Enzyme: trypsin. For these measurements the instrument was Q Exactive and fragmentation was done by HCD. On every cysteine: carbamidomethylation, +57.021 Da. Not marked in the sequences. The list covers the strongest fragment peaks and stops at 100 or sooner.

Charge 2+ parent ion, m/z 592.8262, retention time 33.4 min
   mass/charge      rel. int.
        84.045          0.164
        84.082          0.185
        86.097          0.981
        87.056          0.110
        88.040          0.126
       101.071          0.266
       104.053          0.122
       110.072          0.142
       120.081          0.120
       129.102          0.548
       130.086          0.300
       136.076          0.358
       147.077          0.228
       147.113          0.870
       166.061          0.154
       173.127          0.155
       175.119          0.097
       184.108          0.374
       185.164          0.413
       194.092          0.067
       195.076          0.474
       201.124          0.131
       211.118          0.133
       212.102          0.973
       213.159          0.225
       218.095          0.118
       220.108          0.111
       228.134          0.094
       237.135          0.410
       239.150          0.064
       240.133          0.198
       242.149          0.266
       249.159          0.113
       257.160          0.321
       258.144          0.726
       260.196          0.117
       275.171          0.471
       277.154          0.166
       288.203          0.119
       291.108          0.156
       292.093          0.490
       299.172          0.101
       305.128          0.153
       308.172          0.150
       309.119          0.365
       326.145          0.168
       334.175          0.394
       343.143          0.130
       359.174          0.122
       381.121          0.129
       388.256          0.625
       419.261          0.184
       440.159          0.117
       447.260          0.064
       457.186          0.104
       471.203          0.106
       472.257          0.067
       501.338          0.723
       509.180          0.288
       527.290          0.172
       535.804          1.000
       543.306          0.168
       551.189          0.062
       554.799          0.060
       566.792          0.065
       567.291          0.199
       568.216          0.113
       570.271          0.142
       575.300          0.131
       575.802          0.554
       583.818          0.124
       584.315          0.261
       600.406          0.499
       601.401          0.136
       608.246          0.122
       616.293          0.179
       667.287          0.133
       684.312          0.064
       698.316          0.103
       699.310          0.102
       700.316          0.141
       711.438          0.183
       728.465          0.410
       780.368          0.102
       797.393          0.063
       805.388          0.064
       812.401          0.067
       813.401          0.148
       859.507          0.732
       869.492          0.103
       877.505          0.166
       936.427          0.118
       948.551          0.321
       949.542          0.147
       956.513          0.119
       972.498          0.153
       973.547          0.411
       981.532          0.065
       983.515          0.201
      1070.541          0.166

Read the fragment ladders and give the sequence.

Precursor neutral mass is 1183.638 Da (m/z 592.8262, charge state 2+).

In the y series, reading runs from the C-terminus and begins at water plus a proton (19.018):
y1 147.113: +128.095 = K
y2 275.171: +128.058 = Q
y3 388.256: +113.085 = L/I
y4 501.338: +113.082 = L/I
y5 600.406: +99.068 = V
y6 728.465: +128.059 = Q
y7 859.507: +131.042 = M
y8 973.547: +114.040 = N
From the last y ion up to MH+: 211.10 = tentatively N + P, order unknown

Reading from the N-terminal end, the b series starts at a proton (1.007):
b2 212.102: +211.095 = tentatively N + P, order unknown
b3 326.145: +114.043 = N
b4 457.186: +131.041 = M
b6 684.312: +227.126 = tentatively A + R, or L/I + N, or Q + V, order unknown
b7 797.393: +113.081 = L/I
The gap from the last b ion to the whole peptide (MH+, less water) is 369.24, which corresponds to an unread stretch

That gives <211.095>NMQVLLQK; these steps do not settle the rest. L stands for leucine or isoleucine, which have the same mass.

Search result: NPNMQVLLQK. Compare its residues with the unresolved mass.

211.095 = NP (calculated 211.096)
The peptide's calculated mass is 1183.638 Da.

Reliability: confident
Fragment ions:
| m/z | ion |
|---|---|
| 84.05 | immonium Q-NH3 |
| 84.08 | immonium K-NH3 |
| 86.10 | immonium L/I |
| 87.06 | a1 |
| 101.07 | immonium Q |
| 104.05 | immonium M |
| 129.10 | y1-H2O |
| 130.09 | y1-NH3 |
| 147.11 | y1 |
| 184.11 | a2 |
| 185.16 | internal-VL-CO |
| 194.09 | b2-H2O |
| 195.08 | b2-NH3 |
| 212.10 | b2 |
| 213.16 | internal-VL |
| 228.13 | internal-QV |
| 242.15 | internal-LQ |
| 257.16 | y2-H2O |
| 258.14 | y2-NH3 |
| 275.17 | y2 |
| 309.12 | b3-NH3 |
| 326.15 | b3 |
| 343.14 | internal-PNM |
| 359.17 | internal-MQV |
| 388.26 | y3 |
| 440.16 | b4-NH3 |
| 457.19 | b4 |
| 471.20 | internal-PNMQ |
| 472.26 | internal-MQVL |
| 501.34 | y4 |
| 527.29 | y9-NH3 2+ |
| 535.80 | y9 2+ |
| 568.22 | b5-NH3 |
| 570.27 | internal-PNMQV |
| 583.82 | precursor-H2O 2+ |
| 584.32 | precursor-NH3 2+ |
| 600.41 | y5 |
| 667.29 | b6-NH3 |
| 684.31 | b6 |
| 711.44 | y6-NH3 |
| 728.47 | y6 |
| 780.37 | b7-NH3 |
| 797.39 | b7 |
| 859.51 | y7 |
| 956.51 | y8-NH3 |
| 973.55 | y8 |